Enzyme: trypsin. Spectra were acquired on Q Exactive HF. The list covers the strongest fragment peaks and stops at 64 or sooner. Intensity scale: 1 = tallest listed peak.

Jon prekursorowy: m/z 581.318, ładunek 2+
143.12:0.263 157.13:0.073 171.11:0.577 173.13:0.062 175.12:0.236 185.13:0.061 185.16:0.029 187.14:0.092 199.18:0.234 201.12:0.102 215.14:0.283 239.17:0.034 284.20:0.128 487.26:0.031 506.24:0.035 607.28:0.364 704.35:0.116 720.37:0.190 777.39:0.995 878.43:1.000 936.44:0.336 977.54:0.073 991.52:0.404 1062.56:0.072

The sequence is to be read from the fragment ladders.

For precursor m/z 581.318 and charge 2+: neutral mass 1160.621 Da.

With water plus a proton (19.018) as the starting point, the y ladder from the C-terminus reads:
y1 175.12: +156.10 = R
y 506.24: +331.12 = a gap (residues unknown)
y 607.28: +101.04 = T
y 720.37: +113.09 = L/I
y 777.39: +57.02 = G
y 878.43: +101.04 = T
y 991.52: +113.09 = L/I
y 1062.56: +71.04 = A
Last y -> MH+ (whole peptide): 99.07 = V

b series read N-terminus first; origin at a proton (1.007):
b2 171.11: +170.10 = a gap, perhaps A + V, or G + L/I
b3 284.20: +113.09 = L/I

Reading, N- to C-terminus: VALTGLT[331.12 Da]R (unresolved stretches are given as masses). Each L may be isoleucine.

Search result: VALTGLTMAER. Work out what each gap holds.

MAE weighs 331.120, for the gap of 331.12.
Total: 1160.622 Da calculated, 1160.621 Da from the precursor.

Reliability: very high
Peak labels:
y1	175.12
y4	506.24
y5	607.28
y6	720.37
y7	777.39
y8	878.43
y9	991.52
y10	1062.56
b2	171.11
b3	284.20
y9-H2O²⁺	487.26
a2	143.12
int(AL-CO)	157.13
int(AL)	185.13
int(LT-CO)	187.14
int(LT)	215.14